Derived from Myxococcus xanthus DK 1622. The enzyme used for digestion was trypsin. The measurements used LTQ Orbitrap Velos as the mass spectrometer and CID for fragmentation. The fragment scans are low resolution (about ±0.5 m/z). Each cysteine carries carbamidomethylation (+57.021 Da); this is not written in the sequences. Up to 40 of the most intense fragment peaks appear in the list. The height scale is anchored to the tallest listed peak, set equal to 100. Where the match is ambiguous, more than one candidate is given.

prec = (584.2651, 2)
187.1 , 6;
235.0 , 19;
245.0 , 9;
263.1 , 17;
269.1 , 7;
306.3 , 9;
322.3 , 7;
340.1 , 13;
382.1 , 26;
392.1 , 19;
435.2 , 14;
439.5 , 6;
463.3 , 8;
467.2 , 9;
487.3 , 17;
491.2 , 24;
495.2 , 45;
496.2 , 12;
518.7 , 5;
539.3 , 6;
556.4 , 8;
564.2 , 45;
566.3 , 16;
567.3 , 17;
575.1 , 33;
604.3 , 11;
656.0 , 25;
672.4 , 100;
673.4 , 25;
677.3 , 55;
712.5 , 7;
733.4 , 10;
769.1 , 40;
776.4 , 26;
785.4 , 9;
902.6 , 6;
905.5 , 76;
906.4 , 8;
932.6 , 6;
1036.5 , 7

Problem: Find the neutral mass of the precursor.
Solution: 1166.516 Da, calculated as (m/z − 1.00728) × 2.

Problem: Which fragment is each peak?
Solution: 306.3 [y2 +MR] | 435.2 [y3 +E] | 564.2 [y4 +E] | 677.3 [y5 +L] | 776.4 [y6 +V] | 905.5 [y7 +E] | 1036.5 [y8 +M] | 518.7 [y8++] | 263.1 [b2 +MM] | 392.1 [b3 +E] | 491.2 [b4 +V] | 604.3 [b5 +L] | 733.4 [b6 +E] | 245.0 [b2-H2O] | 235.0 [a2] | 463.3 [a4] | 575.1 [prec-H2O++] | 906.4 [y7 iso1]

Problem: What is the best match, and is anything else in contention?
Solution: MMEVLEEMR
Match probability: 0.99

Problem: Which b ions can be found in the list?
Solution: b2, b3, b4, b5 and b6.